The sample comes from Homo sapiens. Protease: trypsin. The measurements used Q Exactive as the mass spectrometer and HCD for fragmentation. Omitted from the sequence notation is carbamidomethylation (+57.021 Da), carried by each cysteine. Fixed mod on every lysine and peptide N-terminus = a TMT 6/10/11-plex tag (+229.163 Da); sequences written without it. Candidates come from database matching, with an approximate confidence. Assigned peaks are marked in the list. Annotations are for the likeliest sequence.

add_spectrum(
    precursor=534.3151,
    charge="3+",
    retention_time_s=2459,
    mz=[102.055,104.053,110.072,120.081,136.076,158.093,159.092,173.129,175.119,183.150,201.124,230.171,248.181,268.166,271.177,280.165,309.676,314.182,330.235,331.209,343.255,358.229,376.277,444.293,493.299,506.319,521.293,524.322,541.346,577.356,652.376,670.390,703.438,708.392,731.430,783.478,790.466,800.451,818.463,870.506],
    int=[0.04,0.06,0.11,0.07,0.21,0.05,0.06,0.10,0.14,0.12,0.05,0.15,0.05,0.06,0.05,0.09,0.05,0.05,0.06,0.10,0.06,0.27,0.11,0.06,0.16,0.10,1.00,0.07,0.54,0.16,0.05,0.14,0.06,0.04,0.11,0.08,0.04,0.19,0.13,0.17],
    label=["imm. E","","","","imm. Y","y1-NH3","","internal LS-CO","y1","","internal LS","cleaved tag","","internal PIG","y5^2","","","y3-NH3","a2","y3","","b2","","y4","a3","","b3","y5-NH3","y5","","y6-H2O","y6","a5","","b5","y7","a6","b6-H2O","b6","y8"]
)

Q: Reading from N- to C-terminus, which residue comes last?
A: Arginine, written R.

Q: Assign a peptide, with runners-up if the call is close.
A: GAYPLSIEPIGVR
Confidence: secure, 99%